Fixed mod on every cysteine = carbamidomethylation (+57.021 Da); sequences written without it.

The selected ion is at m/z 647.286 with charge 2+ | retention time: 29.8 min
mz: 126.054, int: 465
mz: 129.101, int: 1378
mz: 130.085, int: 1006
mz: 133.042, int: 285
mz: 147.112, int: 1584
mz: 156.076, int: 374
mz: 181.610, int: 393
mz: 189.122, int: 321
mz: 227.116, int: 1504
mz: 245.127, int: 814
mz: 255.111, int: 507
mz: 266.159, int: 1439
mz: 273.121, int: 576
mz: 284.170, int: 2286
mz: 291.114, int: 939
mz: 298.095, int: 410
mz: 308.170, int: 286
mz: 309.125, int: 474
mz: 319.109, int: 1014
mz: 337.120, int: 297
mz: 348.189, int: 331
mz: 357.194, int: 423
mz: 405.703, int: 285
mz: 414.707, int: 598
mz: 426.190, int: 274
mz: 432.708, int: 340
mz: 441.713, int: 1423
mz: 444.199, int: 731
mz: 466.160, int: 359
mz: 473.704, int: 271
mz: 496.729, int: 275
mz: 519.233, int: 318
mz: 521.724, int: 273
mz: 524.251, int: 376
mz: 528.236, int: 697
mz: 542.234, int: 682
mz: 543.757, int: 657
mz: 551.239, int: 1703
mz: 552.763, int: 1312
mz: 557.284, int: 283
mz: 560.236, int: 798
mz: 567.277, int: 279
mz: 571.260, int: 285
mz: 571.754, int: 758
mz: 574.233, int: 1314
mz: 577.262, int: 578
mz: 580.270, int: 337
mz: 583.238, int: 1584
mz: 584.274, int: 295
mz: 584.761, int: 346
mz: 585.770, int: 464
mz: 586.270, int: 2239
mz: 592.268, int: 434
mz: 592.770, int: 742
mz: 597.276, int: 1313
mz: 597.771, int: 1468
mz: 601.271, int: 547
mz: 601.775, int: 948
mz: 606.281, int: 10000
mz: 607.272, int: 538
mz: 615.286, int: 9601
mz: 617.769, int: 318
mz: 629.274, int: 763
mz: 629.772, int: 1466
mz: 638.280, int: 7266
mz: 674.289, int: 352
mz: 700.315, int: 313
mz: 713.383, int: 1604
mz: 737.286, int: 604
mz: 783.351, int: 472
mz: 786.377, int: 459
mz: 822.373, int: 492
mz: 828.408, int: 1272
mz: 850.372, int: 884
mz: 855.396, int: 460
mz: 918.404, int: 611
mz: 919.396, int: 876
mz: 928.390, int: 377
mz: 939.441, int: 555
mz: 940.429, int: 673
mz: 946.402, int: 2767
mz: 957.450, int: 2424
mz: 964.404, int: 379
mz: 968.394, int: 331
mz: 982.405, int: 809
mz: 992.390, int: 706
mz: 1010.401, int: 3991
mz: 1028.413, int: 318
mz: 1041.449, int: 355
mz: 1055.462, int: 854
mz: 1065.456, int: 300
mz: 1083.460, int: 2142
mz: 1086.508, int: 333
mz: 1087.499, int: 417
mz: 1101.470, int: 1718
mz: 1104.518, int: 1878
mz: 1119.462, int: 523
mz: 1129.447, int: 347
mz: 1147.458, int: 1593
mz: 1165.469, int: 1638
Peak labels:
- precursor-CH4SO(2+), 615.286
- precursor-H2O(2+), 638.280
- b7, 1010.401
- b7-CH4SO, 946.402
- y7, 957.450
- y2, 284.170
- b8-CH4SO, 1083.460
- y8, 1104.518
- y5, 713.383
- b8, 1147.458
- y1, 147.112
- y2-H2O, 266.159
- y1-H2O, 129.101
- b8(2+), 574.233
- y8(2+), 552.763
- y6, 828.408
- b2-H2O, 319.109
- y1-NH3, 130.085
- b6, 850.372
- a7, 982.405
- y3, 444.199
- b7-H2O, 992.390
- y7-NH3, 940.429
- y8-H2O(2+), 543.757
- b5, 737.286
- y6(2+), 414.707
- b2-CH4SO, 273.121
- y7-H2O, 939.441
- a8, 1119.462
- a6, 822.373
- a2, 309.125
- b6-CH4SO, 786.377
- y5(2+), 357.194
- y8-NH3, 1087.499
- b3, 466.160
- b8-H2O, 1129.447
- y8-H2O, 1086.508
- b2, 337.120
- C(cam) immonium, 133.042
- y6-H2O(2+), 405.703
- y4, 557.284
- int(RLCH), 567.277
- y3-H2O, 426.190
Potential peptides:
1. (+42.01)-M(+15.99)FEDRLCHK (good)
Monoisotopic mass: 1292.5642 Da | Share of listed intensity explained: 55% | Bond coverage: 8 of 8 | Protein match: Glutathione S-transferase class-mu 26 kDa isozyme (P08515) | Protein's organism: Schistosoma japonicum | Order not shown by the fragments: none

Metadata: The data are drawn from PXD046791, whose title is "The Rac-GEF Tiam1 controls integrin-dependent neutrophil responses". The material is from Mus musculus. Conditions of this sample: material: neutrophils; treatment: fMLP; bait GST-Rac1-G15A; extract: GST-Rac1-G15A pull-down, high-pH reversed-phase fractions. enzyme=trypsin. How were the spectra acquired? On Orbitrap Fusion Lumos, using HCD.